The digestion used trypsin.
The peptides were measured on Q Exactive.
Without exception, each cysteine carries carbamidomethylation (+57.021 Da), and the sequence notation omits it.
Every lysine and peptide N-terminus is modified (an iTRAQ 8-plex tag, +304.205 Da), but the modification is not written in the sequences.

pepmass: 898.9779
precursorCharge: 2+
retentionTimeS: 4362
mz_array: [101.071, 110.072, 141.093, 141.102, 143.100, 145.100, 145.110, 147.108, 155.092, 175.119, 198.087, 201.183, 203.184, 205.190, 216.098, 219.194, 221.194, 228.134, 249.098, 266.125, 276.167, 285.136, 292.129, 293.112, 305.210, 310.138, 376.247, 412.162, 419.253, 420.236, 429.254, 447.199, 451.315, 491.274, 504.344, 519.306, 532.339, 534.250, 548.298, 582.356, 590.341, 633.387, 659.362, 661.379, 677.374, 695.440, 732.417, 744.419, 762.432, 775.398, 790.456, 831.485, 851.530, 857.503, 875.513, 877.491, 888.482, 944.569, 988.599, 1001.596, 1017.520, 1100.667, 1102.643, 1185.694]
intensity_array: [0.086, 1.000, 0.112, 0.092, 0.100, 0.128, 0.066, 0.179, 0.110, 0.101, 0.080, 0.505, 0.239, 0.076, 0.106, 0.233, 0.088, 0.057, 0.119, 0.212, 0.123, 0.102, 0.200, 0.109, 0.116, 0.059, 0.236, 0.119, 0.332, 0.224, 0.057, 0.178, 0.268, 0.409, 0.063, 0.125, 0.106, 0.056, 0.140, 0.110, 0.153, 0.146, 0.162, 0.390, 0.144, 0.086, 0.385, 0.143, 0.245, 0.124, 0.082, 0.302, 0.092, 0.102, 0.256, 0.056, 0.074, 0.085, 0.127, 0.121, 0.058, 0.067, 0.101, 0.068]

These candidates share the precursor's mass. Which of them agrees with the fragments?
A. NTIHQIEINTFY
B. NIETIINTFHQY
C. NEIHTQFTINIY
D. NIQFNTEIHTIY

Best fit: B

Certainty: firm, 99%
Peak identities:
101.071  imm(Q)
110.072  imm(H)
292.129  y2-18
293.112  y2-17
305.210  whole tag
310.138  y2
419.253  b1
447.199  y3
504.344  a2
532.339  b2
633.387  a3
661.379  b3
744.419  b10(2+)
762.432  b4
857.503  b5-18
875.513  b5
988.599  b6
1017.520  y8-18
1102.643  b7